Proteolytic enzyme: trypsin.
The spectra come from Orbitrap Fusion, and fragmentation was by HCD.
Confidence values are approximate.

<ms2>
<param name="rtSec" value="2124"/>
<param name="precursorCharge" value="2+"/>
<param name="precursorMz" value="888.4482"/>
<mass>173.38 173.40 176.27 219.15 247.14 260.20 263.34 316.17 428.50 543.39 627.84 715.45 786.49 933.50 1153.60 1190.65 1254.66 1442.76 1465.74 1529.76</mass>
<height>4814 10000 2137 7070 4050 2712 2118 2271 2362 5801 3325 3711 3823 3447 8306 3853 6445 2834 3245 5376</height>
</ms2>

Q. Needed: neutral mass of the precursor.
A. Computed: 1774.882 Da. Method: (m/z − 1.00728) × 2.

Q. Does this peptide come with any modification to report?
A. Yes, list oxidation on M9 and deamidation on N12.

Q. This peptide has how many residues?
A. 17 residues long.

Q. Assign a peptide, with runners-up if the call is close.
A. FVSSTTGYM[+15.9949]AGN[+0.9840]GIILK
Assignment confidence: high

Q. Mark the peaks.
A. y(11) at 1153.60, a(2) at 219.15, y(12) at 1254.66, y(5) at 543.39, y(15) at 1529.76, b(2) at 247.14, y(12)-CH4SO at 1190.65, y(8) at 786.49, y(7) at 715.45, y(9) at 933.50, y(12)^2+ at 627.84, y(2) at 260.20, b(3)-H2O at 316.17